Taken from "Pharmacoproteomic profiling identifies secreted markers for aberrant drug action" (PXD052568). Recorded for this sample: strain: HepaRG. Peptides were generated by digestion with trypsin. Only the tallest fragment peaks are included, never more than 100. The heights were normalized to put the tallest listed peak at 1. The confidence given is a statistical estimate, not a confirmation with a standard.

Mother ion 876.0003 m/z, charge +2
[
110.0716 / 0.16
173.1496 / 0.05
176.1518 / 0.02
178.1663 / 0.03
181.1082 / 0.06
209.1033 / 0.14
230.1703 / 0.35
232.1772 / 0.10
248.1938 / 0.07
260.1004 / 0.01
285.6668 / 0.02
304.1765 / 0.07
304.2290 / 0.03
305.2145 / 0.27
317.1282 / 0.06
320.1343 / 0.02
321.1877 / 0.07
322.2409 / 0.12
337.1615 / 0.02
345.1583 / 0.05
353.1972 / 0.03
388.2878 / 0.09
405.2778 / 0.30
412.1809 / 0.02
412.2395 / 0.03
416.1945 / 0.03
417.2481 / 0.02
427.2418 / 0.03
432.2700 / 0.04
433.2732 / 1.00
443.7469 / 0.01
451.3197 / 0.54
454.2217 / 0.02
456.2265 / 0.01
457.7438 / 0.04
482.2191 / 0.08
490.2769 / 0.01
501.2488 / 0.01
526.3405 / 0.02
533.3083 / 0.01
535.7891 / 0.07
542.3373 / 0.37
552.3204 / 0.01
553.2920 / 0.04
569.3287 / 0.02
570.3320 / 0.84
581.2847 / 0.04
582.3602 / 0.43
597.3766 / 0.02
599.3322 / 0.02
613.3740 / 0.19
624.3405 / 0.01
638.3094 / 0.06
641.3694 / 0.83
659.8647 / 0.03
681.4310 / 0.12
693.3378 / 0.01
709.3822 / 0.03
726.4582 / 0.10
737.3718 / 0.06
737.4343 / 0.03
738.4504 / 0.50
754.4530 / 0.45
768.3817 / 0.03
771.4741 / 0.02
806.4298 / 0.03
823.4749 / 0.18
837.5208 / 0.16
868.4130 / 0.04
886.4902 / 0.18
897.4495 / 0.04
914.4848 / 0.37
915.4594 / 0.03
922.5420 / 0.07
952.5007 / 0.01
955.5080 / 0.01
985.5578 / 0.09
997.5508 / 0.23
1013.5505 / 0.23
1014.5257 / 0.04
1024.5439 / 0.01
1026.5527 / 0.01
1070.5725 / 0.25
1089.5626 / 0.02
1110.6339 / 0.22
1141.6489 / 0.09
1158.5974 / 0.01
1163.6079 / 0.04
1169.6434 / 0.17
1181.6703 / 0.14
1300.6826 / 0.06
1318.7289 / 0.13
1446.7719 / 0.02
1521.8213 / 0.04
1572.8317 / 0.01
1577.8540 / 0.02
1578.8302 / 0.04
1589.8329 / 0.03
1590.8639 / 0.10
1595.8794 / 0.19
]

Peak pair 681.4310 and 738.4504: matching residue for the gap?
The gap equals 57.0194 and corresponds to glycine (G), which has a residue mass of 57.0215.

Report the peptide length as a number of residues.
10 residues long.

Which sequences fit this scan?
(tmtpro)-QHALC(cam)VGVMK(tmtpro)
How sure: 99%

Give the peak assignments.
110.07 = imm. H, 181.11 = int HA-CO, 209.10 = int HA, 305.21 = intact tag, 317.13 = int C(cam)VG, 345.16 = int ALC(cam), 405.28 = a1, 416.19 = int C(cam)VGV, 433.27 = b1, 451.32 = y1, 457.74 = b5(2+), 482.22 = int HALC(cam), 535.79 = b7(2+), 542.34 = a2, 552.32 = b2-H2O, 570.33 = b2, 582.36 = y2, 613.37 = a3, 624.34 = b3-NH3, 641.37 = b3, 659.86 = y9(2+), 681.43 = y3, 726.46 = a4, 738.45 = y4, 754.45 = b4, 837.52 = y5, 886.49 = a5, 897.45 = b5-NH3, 914.48 = b5, 985.56 = a6, 997.55 = y6, 1013.55 = b6, 1070.57 = b7, 1110.63 = y7, 1141.65 = a8, 1169.64 = b8, 1181.67 = y8, 1300.68 = b9, 1318.73 = y9